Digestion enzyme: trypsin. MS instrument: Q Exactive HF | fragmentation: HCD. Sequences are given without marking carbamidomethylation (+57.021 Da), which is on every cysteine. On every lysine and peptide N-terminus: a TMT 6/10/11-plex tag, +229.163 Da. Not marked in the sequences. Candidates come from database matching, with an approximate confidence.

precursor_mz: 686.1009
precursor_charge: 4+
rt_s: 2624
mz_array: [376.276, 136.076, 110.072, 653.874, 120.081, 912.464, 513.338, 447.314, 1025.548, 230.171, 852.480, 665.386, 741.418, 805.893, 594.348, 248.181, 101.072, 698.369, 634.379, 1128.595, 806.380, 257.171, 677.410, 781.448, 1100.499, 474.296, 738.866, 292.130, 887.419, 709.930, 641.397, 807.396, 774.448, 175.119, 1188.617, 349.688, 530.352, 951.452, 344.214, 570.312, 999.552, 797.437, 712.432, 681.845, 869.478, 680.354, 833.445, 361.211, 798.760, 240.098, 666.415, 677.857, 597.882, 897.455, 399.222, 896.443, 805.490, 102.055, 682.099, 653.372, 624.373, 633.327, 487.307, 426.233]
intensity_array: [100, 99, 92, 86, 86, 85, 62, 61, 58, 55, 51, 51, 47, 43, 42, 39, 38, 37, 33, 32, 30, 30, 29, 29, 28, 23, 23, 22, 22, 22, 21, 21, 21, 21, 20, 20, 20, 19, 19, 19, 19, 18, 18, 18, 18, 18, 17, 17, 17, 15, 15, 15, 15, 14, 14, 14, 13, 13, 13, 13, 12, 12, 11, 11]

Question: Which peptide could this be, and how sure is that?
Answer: GLSFFAFEHSEEYQQAQHK
Certainty: very high

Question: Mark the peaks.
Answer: Imm-Q 101.07, Imm-E 102.06, Imm-H 110.07, Imm-F 120.08, Imm-Y 136.08, whole tag 230.17, y2++ 257.17, internal-YQ 292.13, y1 376.28, b3 487.31, y2 513.34, y3-NH3 624.37, b9++ 633.33, b4 634.38, y3 641.40, prec-NH3++++ 681.85, prec-NH3++++ M+1 682.10, y4 712.43, y10++ 738.87, b5 781.45, b12++ 805.89, y11++ 807.40, b6 852.48, b13++ 887.42, b14++ 951.45, b7 999.55, b8 1128.60

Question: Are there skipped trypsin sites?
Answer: Zero.